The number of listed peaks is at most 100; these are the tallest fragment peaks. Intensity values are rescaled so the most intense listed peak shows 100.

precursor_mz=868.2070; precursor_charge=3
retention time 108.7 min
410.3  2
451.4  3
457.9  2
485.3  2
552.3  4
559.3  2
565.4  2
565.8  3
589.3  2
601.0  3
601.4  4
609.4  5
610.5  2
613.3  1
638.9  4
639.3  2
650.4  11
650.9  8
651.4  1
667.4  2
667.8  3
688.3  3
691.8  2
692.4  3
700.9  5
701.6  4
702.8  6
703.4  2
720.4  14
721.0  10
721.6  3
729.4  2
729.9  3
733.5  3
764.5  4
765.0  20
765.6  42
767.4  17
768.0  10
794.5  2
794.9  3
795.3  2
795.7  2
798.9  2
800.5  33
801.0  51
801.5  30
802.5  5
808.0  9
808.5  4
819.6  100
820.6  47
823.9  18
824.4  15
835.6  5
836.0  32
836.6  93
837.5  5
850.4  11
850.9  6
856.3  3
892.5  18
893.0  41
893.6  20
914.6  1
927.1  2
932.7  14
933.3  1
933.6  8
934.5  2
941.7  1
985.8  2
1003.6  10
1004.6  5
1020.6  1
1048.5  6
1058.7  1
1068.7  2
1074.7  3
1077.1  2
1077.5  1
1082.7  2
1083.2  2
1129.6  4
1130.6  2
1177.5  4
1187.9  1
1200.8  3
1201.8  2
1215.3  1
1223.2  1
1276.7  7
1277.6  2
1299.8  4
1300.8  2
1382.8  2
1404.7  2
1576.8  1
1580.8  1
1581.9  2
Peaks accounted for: y1 (451.4), y2 (552.3), y3 (609.4), y5 (819.6), y6 (932.7), y7 (1003.6), y8 (1074.7), b8 (1129.6), b9 (1200.8), b10 (1299.8), b10^2 (650.4), b13^2 (765.0), b14^2 (800.5), b15^2 (836.0), b16^2 (893.0), b12-18^2 (720.4), y3 13C (610.5), y5 13C (820.6), y7 13C (1004.6), b8 13C (1130.6), b9 13C (1201.8), b10 13C (1300.8)
Potential peptides:
1. (+304.21)-LIDTVVLAAVTGAAALPLGTK(+304.21): 99%
Monoisotopic mass: 2601.5966 Da; Mass error: +1.0 ppm; Explained intensity: 41%; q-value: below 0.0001; From protein: RDD domain-containing protein (KY5_3063c, A0A291Q8N8); Location: 372-392; Protein's organism: Streptomyces formicae; Order not shown by the fragments: L1-A8, T11-A13, P17-L18

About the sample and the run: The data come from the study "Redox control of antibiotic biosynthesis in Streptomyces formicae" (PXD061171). Species: Streptomyces formicae. Conditions of this sample: material: whole-cell biomass; medium: SFM agar; time: 5 days growth. Proteins were digested with trypsin. Acquisition details: instrument Orbitrap Eclipse, fragmentation CID. Fragment masses are of low resolution, good to about 0.5 m/z.